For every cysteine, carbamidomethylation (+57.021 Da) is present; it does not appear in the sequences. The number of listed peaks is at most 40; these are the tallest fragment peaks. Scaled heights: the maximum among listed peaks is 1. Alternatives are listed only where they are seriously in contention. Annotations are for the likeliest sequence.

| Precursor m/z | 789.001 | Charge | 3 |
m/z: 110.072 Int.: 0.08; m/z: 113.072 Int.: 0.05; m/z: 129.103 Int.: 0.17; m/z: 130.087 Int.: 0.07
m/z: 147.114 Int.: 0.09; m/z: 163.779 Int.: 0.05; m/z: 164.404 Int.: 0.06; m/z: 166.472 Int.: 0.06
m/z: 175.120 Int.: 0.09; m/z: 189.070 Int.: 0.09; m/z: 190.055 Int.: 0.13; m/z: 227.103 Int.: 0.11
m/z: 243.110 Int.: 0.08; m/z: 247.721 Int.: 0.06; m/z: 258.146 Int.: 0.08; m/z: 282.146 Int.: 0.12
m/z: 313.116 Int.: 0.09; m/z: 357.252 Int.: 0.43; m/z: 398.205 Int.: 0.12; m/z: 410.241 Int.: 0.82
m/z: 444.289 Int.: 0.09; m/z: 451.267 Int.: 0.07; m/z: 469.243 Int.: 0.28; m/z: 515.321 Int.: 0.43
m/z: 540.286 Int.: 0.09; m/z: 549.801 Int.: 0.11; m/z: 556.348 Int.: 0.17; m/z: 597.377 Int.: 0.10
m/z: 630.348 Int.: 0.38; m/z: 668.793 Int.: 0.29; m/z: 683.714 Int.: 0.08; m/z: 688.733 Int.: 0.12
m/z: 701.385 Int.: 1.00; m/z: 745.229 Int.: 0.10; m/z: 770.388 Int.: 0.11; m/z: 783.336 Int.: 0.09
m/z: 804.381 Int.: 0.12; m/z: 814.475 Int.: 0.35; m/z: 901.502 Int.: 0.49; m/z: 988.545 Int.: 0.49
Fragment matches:
147.11 y1
357.25 y3
444.29 y4
515.32 y5
630.35 y6
701.39 y7
814.48 y8
901.50 y9
988.55 y10
190.06 b1
129.10 y1-H2O
130.09 y1-NH3
549.80 y11-H2O(2+)
783.34 precursor-NH3(3+)
243.11 int(NQ)
110.07 immonium H
Match: [Acetyl]-M[Oxidation]MDMHDDNSNQSSIADASPIK (confidence 0.60) / [Acetyl]-MMDM[Oxidation]HDDNSNQSSIADASPIK (confidence 0.20) / [Acetyl]-MM[Oxidation]DMHDDNSNQSSIADASPIK (confidence 0.15)
Protein: B-cell CLL/lymphoma 7 protein family member A (BCL7A, Q4VC05)
Residues: 86-106
Observed mass: 2363.981 Da

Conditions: Organism(s): Homo sapiens. The experiment used HCD for fragmentation.